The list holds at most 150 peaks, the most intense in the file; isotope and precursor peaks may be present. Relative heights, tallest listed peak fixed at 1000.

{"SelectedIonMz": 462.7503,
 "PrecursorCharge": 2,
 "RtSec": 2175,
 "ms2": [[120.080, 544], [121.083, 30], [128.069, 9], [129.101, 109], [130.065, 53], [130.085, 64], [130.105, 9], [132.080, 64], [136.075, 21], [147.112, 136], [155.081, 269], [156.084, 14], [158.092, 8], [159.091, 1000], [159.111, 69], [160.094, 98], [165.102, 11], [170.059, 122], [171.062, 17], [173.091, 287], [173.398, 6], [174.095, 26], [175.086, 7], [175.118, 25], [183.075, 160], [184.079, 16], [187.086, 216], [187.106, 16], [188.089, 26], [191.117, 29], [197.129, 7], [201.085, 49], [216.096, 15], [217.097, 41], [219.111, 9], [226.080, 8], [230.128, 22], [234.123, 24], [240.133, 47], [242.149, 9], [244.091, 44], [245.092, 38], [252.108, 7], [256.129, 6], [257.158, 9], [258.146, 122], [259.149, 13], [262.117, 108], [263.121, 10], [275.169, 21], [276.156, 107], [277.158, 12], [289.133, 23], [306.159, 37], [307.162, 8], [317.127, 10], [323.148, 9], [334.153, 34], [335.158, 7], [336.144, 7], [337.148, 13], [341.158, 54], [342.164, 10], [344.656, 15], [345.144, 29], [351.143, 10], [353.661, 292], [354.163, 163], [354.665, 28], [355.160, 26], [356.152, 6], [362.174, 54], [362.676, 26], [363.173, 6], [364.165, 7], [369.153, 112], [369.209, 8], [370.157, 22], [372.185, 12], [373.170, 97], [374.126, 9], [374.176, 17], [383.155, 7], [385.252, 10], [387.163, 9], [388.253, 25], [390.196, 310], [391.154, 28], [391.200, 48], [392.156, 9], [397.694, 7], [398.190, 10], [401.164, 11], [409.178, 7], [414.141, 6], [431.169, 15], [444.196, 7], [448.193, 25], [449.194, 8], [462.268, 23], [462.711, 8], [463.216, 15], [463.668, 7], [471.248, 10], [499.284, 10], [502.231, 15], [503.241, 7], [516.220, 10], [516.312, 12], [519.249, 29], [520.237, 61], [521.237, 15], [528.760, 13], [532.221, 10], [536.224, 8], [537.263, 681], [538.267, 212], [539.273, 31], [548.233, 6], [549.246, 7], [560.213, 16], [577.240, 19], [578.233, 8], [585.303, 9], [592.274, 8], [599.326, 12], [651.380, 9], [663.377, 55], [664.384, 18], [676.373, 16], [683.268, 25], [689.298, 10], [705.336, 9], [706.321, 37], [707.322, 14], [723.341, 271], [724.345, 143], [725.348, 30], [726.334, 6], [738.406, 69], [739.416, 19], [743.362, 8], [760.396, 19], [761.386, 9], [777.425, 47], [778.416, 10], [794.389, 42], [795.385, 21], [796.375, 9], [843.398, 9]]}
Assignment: FNFQLQK (prob. 0.99)
Mods: none; Molecular formula: C44H65N11O11; Protein match: GYF domain-containing protein (teg-1, Q9NAH3); Taxon: Caenorhabditis elegans
Peak assignments: {"120.080": "immonium F", "147.112": "y1", "258.146": "y2-NH3", "129.101": "y1-H2O", "262.117": "b2", "130.085": "y1-NH3", "663.377": "y5", "777.425": "y6", "121.083": "immonium F+i", "388.253": "y3", "234.123": "a2", "275.169": "y2", "760.396": "y6-NH3", "664.384": "y5+i", "259.149": "y2-NH3+i", "516.312": "y4", "499.284": "y4-NH3", "263.121": "b2+i", "257.158": "y2-H2O", "130.105": "y1-H2O+i"}

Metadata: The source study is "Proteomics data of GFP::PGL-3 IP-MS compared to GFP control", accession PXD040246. Sampled organism(s): Caenorhabditis elegans. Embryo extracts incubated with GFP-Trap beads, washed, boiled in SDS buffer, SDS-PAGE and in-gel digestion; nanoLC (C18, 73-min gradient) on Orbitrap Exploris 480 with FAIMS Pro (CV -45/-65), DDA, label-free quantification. Conditions of this sample: material: embryos; treatment: heat stress (26 °C); extract: GFP-Trap immunoprecipitation. Peptides were generated by digestion with trypsin. These are HCD spectra acquired on Orbitrap Exploris 480.